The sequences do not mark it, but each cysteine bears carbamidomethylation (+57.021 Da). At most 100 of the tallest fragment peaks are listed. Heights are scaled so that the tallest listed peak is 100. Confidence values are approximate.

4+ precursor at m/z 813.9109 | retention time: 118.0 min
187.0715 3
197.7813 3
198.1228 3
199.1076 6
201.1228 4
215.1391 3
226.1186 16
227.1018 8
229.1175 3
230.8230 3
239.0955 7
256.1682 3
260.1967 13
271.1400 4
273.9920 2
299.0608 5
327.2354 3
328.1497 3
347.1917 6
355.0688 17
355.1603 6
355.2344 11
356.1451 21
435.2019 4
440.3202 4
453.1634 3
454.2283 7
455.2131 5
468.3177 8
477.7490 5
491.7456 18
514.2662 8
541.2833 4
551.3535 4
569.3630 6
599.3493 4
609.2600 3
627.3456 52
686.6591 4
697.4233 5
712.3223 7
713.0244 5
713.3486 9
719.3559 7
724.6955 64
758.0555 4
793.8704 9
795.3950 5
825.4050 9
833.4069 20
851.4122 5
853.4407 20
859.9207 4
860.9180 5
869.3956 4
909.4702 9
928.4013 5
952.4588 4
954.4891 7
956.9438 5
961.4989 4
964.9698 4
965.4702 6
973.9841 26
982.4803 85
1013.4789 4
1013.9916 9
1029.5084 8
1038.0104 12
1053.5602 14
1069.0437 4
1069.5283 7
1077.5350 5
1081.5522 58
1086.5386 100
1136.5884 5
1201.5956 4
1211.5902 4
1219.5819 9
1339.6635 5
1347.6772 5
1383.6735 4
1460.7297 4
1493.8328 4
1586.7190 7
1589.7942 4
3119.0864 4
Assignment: VREEIPEEVPQEVEEIKEEKPEMSEIK
Certainty: 99%
Modifications: none | Formula: C140H230N34O52S | Monoisotopic mass: 3251.6119 Da | Matched intensity: 72% | Bond coverage: 15 of 26 | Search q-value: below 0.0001 | Protein match: Uncharacterized protein aq_1873 (aq_1873, O67720) | Taxon: Aquifex aeolicus | Precursor neutral mass: 3251.614 Da | Stretches of unproven order: V1-E4, P6-E7, E15-I16, P21-E25, I26-K27
Annotation:
mz,ion
198.1228,internal PQ-CO
199.1076,internal PE-CO
201.1228,internal EV-CO
226.1186,internal PQ
227.1018,internal PE
229.1175,internal EV
260.1967,y(2)+
355.1603,internal PQE
356.1451,internal PEE
454.2283,internal EVPQ
455.2131,internal PEEV
491.7456,b(8)++
514.2662,b(4)+
541.2833,b(9)++
599.3493,a(5)+
627.3456,b(5)+
724.6955,y(18)+++
795.3950,y(13)++
833.4069,y(7)+
851.4122,y(14)-NH3++
853.4407,b(7)+
859.9207,y(14)++
909.4702,y(15)++
954.4891,a(8)+
961.4989,y(8)+
964.9698,y(16)-H2O++
965.4702,b(8)-NH3+
973.9841,y(16)++
982.4803,b(8)+
1029.5084,y(17)-NH3++
1038.0104,y(17)++
1053.5602,a(9)+
1077.5350,y(18)-H2O++
1081.5522,b(9)+
1086.5386,y(18)++
1201.5956,y(10)-H2O+
1219.5819,y(10)+
1347.6772,y(11)+
1589.7942,y(13)+

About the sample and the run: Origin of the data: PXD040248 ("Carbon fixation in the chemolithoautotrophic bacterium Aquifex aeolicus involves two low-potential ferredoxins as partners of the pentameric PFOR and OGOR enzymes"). This one is from Aquifex aeolicus. Sample conditions: strain: VF5; material: cells; medium: SME mineral medium with thiosulfate under H2/CO2; time: late exponential phase; extract: total protein extract (5% SDS), S-Trap digestion. The proteins had been digested by trypsin. Fragmentation by HCD; spectra measured on Q Exactive.